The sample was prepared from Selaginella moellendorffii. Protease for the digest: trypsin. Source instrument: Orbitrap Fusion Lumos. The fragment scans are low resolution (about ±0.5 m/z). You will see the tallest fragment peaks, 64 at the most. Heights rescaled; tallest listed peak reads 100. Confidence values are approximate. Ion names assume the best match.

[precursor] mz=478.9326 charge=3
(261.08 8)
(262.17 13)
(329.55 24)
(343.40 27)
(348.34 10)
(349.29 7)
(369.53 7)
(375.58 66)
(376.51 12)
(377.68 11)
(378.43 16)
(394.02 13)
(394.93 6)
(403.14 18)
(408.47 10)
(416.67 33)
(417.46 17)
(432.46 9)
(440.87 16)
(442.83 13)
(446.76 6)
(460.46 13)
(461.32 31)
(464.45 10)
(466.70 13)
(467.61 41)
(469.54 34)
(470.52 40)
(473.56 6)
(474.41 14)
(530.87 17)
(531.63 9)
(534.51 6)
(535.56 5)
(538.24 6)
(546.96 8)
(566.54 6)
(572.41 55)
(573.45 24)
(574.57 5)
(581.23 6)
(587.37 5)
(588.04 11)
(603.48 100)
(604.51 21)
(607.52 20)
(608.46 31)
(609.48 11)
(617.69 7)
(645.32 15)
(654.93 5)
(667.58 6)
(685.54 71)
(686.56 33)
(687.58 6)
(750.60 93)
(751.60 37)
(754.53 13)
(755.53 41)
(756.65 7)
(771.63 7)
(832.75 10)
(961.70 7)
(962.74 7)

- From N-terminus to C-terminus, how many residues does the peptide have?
  Its length is 12 residues.

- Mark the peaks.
  y(2) at 262.17, b(3) at 343.40, b(7)^2+ at 416.67, y(7)^2+ at 432.46, y(4) at 474.41, b(9)^2+ at 530.87, y(9)^2+ at 546.96, b(5) at 572.41, b(5) 13C at 573.45, b(10)^2+ at 587.37, y(5) at 603.48, y(5) 13C at 604.51, b(6)-H2O at 667.58, b(6) at 685.54, b(6) 13C at 686.56, y(6) at 750.60, y(6) 13C at 751.60, b(8) at 961.70

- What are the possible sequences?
  * KLTDNLFEVIDK, high

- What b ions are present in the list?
  b3, b5, b6, b7, b8, b9 and b10.

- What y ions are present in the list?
  y2, y4, y5, y6, y7 and y9.